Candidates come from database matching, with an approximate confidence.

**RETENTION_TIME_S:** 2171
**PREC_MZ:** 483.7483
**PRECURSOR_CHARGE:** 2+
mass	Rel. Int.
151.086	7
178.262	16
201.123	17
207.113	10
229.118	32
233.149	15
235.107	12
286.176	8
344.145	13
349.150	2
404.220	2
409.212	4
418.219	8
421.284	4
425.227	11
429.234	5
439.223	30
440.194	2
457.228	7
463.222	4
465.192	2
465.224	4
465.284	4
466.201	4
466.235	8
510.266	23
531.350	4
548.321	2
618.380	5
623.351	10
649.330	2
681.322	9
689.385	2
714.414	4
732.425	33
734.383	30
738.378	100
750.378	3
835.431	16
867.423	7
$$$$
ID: VEDLSHPVA
Confidence: very strong
Mods: none; Molecular formula: C42H67N11O15; Monoisotopic mass: 965.4818 Da; Mass error: +0.2 ppm; Intensity explained: 54%; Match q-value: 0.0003; Organism: Homo sapiens; Precursor neutral mass: 965.482 Da
Identified fragments: {"y7": 738.38, "b2": 229.12, "b8^2+": 439.22, "y5": 510.27, "a2": 201.12, "b3": 344.15, "y6": 623.35, "b6": 681.32, "y3": 286.18, "y8": 867.42, "b4": 457.23, "a4": 429.23}
Probable second peptide in the scan: YANSKAVTL (2+), giving y2 233.15, b2 235.11, b3 349.15, y5 531.35, y6 618.38, y7 732.43, b7 734.38, b8 835.43

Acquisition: The material is from Homo sapiens. Experimental condition: material: brain tumor tissue; clinical group: medulloblastoma; extract: HLA class I immunoprecipitation (W6/32). No protease was added before measurement. Spectra were recorded on Orbitrap Fusion Lumos using CID fragmentation.